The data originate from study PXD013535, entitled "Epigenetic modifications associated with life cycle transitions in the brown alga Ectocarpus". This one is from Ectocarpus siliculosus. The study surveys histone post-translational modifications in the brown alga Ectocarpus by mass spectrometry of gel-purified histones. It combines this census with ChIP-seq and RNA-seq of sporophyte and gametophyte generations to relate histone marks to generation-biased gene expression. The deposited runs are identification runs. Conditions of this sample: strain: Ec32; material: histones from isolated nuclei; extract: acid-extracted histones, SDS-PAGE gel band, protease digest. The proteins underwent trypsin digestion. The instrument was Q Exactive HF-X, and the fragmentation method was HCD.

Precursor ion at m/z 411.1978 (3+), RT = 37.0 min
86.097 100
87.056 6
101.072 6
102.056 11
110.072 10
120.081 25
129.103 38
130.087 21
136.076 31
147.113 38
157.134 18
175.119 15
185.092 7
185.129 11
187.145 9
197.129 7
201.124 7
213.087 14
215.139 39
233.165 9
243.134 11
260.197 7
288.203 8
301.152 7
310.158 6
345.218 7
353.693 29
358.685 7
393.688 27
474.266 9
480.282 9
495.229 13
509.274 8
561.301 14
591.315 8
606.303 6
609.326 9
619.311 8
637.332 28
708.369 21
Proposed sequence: LEPDMHSFQK
Match confidence: 0.90
PTMs: none; Formula: C54H82N14O17S; Monoisotopic mass: 1230.5703 Da; Error: +1.0 ppm; Explained intensity: 48%; Bond coverage: 3 of 9; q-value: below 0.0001; Measured neutral mass: 1230.572 Da; Stretches of unproven order: L1-E2, P3-H6, S7-Q9
Peak assignments: [(86.10, "Imm-L/I"), (101.07, "Imm-Q"), (102.06, "Imm-E"), (110.07, "Imm-H"), (120.08, "Imm-F"), (129.10, "y1-18"), (130.09, "y1-17"), (147.11, "y1"), (215.14, "a2"), (243.13, "b2"), (495.23, "y8^2"), (509.27, "y4")]